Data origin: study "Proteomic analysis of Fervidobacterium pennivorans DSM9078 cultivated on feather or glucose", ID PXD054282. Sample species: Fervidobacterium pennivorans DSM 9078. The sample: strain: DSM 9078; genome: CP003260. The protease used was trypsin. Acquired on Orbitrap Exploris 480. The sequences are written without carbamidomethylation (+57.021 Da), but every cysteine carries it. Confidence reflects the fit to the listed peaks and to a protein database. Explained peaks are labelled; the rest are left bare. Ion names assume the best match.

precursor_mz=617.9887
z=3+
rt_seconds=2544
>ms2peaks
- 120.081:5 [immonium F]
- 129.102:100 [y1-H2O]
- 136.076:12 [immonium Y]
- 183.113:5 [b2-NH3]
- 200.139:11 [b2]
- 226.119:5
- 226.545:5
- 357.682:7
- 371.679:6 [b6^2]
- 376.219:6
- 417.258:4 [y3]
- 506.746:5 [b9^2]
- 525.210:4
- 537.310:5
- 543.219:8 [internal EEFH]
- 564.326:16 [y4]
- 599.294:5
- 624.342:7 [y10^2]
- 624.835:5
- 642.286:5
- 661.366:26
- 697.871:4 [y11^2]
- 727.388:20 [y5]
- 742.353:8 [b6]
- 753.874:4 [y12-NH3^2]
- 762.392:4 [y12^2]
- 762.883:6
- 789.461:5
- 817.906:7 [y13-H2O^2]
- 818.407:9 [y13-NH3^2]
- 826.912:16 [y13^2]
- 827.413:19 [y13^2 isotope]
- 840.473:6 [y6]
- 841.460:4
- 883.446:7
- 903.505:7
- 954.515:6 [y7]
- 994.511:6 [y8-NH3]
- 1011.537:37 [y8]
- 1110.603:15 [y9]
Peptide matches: {"AKEEFHVGNLYFNRK": 0.99}
Modified residues: none; Chemical formula: C85H126N24O23; Calculated mass: 1850.9428 Da; Precursor error: +0.8 ppm; Explained intensity: 77%; Backbone bonds with an ion: 11 of 14; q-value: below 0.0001; From protein: L-glutamate gamma-semialdehyde dehydrogenase (Ferpe_1995, H9UEV0); Location: 468-482; Observed mass: 1850.944 Da